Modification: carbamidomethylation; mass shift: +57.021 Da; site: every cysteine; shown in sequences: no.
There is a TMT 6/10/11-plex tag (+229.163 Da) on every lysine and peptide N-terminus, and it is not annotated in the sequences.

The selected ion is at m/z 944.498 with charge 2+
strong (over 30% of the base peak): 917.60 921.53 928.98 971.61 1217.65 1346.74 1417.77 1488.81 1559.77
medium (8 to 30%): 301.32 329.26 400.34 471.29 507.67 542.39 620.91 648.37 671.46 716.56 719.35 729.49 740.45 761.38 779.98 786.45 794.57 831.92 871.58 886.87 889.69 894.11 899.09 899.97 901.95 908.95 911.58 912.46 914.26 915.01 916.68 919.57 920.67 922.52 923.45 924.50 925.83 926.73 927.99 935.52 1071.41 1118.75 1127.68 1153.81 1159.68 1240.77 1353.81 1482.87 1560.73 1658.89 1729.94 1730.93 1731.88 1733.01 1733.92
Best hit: VAAAES[Formyl]MPLLLECAR
ID confidence: probable
Chemical formula: C78[13C]4H139N20[15N]O25S2; Calculated mass: 1886.9797 Da; Share of listed intensity explained: 47%; Protein match: Importin-5 (IPO5, O00410); Location: 721-735; Taxon: Homo sapiens; Observed mass: 1886.981 Da; Order not shown by the fragments: P8-L9, C13-R15
Fragment matches:
301.32: a1
329.26: b1
400.34: b2
471.29: b3
542.39: b4
648.37: y5
671.46: b5
761.38: y6
786.45: b6
917.60: b7
935.52: prec-H2O++
971.61: y8
1127.68: b9
1217.65: y10
1240.77: b10
1346.74: y11
1353.81: b11
1417.77: y12
1482.87: b12
1488.81: y13
1559.77: y14
1560.73: y14 isotope

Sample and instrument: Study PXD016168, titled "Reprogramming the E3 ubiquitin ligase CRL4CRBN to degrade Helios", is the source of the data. Species of origin: Homo sapiens. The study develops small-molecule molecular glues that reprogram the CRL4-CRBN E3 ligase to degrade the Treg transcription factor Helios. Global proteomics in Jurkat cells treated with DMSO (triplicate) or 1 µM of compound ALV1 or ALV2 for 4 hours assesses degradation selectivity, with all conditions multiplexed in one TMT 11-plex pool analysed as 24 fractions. Proteolysis was carried out with trypsin. Recorded with CID fragmentation (instrument: Orbitrap Fusion Lumos). Fragments were measured at unit resolution, so match them within 0.5 m/z.